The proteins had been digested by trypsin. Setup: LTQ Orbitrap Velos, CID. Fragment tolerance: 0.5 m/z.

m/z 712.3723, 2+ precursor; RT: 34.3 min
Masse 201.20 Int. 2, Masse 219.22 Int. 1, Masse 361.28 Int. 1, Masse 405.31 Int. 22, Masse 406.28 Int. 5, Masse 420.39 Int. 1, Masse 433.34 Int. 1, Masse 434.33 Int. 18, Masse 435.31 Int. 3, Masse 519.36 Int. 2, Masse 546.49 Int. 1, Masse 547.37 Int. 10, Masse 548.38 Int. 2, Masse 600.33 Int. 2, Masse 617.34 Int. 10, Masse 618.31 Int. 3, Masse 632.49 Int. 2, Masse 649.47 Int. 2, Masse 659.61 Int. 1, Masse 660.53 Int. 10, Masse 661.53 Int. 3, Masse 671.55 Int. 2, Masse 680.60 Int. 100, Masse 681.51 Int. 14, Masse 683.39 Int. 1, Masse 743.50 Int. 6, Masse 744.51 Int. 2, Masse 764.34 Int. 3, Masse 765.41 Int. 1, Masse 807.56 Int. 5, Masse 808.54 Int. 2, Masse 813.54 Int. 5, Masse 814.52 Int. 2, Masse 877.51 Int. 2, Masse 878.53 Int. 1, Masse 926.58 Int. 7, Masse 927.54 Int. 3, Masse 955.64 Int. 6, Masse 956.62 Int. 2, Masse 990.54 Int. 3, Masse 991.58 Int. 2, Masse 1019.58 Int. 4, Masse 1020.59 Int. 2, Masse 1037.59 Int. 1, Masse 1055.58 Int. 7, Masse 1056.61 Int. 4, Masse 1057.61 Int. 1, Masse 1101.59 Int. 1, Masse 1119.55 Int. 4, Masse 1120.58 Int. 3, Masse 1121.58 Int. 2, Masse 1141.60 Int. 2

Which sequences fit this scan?
[iTRAQ8plex]-ELLM[Oxidation]PDTER (confident)

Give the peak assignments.
405.31 is y3, 617.34 is y5, 764.34 is y6, 877.51 is y7, 990.54 is y8, 434.33 is b1, 547.37 is b2, 660.53 is b3, 807.56 is b4, 1019.58 is b6, 1120.58 is b7, 519.36 is a2, 435.31 is b1 isotope, 548.38 is b2 isotope, 618.31 is y5 isotope, 661.53 is b3 isotope, 765.41 is y6 isotope, 808.54 is b4 isotope, 878.53 is y7 isotope, 1020.59 is b6 isotope, 1121.58 is b7 isotope

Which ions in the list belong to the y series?
y3, y5, y6, y7 and y8.

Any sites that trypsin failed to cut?
None were missed.

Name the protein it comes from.
Importin 4 (Predicted), isoform CRA_b (Ipo4, A6KH24, Rattus norvegicus), residues 12 to 20.